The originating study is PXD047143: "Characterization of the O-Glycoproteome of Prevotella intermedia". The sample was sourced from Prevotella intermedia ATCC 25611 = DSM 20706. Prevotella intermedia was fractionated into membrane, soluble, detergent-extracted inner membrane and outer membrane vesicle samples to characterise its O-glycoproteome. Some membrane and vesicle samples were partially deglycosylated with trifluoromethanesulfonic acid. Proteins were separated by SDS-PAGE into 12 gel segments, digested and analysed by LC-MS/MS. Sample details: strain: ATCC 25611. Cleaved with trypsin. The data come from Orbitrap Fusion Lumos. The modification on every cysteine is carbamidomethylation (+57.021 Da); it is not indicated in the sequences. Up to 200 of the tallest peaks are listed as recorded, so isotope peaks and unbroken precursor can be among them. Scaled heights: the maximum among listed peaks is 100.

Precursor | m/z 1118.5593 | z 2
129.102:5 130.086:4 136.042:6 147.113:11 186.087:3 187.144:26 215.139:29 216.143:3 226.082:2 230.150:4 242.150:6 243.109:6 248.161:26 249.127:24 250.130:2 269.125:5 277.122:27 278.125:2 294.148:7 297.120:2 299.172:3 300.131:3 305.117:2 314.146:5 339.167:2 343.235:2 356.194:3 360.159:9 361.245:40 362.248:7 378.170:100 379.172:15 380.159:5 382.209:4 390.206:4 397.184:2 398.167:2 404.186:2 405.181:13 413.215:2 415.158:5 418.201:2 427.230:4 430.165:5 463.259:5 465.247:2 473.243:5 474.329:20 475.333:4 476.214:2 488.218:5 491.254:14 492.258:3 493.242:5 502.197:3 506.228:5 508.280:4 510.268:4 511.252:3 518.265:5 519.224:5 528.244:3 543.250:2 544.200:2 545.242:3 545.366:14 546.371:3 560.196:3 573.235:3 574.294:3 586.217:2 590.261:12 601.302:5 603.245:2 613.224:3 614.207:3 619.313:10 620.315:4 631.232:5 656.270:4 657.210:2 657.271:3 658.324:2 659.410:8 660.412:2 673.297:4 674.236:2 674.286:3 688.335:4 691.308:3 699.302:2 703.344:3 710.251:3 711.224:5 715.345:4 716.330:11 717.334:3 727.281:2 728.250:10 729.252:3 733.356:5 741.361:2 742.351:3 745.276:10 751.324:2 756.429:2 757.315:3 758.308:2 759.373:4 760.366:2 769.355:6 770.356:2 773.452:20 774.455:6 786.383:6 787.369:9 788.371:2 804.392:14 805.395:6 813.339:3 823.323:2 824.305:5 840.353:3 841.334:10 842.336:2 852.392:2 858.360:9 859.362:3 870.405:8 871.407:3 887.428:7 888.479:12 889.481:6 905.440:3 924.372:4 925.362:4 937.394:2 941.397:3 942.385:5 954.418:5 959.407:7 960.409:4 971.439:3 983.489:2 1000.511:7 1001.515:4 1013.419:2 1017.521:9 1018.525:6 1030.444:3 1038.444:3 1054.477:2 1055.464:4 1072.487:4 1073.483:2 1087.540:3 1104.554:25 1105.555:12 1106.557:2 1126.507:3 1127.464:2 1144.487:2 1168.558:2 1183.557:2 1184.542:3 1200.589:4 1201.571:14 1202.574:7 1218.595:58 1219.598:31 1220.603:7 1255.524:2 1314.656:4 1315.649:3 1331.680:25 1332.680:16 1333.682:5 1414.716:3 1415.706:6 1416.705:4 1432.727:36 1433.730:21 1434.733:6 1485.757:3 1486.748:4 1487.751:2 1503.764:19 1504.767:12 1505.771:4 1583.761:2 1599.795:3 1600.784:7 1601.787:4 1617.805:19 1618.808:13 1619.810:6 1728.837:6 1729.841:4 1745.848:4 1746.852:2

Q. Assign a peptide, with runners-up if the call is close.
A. TLM[+31.9898]LQNATINSEDNNAILTK
Posterior probability: 90%
Alternatives: none found

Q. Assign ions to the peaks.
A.
y1-H2O: 129.102
y1-NH3: 130.086
y1: 147.113
internal-NA: 186.087
a2: 187.144
b2: 215.139
b2 M+1: 216.143
y2-H2O: 230.150
internal-LQ: 242.150
internal-QN: 243.109
y2: 248.161
internal-LM[+31.9898]-CO: 249.127
internal-LM[+31.9898]-CO M+1: 250.130
internal-LM[+31.9898]: 277.122
internal-LM[+31.9898] M+1: 278.125
internal-NAI: 299.172
internal-NNA: 300.131
internal-QNA: 314.146
y3-H2O: 343.235
internal-LQN: 356.194
b3-H2O: 360.159
y3: 361.245
y3 M+1: 362.248
b3: 378.170
b3 M+1: 379.172
internal-LM[+31.9898]L: 390.206
internal-M[+31.9898]LQ: 405.181
internal-NNAI: 413.215
internal-DNNA: 415.158
internal-LQNA: 427.230
a4: 463.259
b4-H2O: 473.243
y4: 474.329
y4 M+1: 475.333
b4: 491.254
b4 M+1: 492.258
internal-LM[+31.9898]LQ: 518.265
internal-M[+31.9898]LQN: 519.224
y5: 545.366
y5 M+1: 546.371
b5-H2O: 601.302
b5: 619.313
b5 M+1: 620.315
y6: 659.410
y6 M+1: 660.412
b6-H2O: 715.345
b6-NH3: 716.330
b6-NH3 M+1: 717.334
b6: 733.356
y7-NH3: 756.429
y7: 773.452
y7 M+1: 774.455
b7-H2O: 786.383
b7-NH3: 787.369
b7-NH3 M+1: 788.371
b7: 804.392
b7 M+1: 805.395
b8-H2O: 887.428
y8: 888.479
y8 M+1: 889.481
b8: 905.440
b9-H2O: 1000.511
b9-H2O M+1: 1001.515
y9: 1017.521
y9 M+1: 1018.525
y10: 1104.554
y10 M+1: 1105.555
y10 M+2: 1106.557
y11-H2O: 1200.589
y11: 1218.595
y11 M+1: 1219.598
y11 M+2: 1220.603
y12-NH3: 1314.656
y12-NH3 M+1: 1315.649
y12: 1331.680
y12 M+1: 1332.680
y12 M+2: 1333.682
y13-H2O: 1414.716
y13-NH3: 1415.706
y13-NH3 M+1: 1416.705
y13: 1432.727
y13 M+1: 1433.730
y13 M+2: 1434.733
y14-H2O: 1485.757
y14-NH3: 1486.748
y14-NH3 M+1: 1487.751
y14: 1503.764
y14 M+1: 1504.767
y14 M+2: 1505.771
y15-H2O: 1599.795
y15-NH3: 1600.784
y15-NH3 M+1: 1601.787
y15: 1617.805
y15 M+1: 1618.808
y15 M+2: 1619.810
y16-NH3: 1728.837
y16-NH3 M+1: 1729.841

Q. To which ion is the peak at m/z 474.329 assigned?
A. The ion y4 gives the peak at m/z 474.329; it corresponds to the last 4 residues (ILTK), charge 1+.

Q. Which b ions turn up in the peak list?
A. b2, b3, b4, b5, b6, b7 and b8.

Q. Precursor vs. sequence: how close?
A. The theoretical value, m/z 1118.5599, yields a relative error of -0.5 ppm.

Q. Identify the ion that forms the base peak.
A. m/z 378.170 is labelled b3, which refers to the first 3 residues (TLM), charge 1+.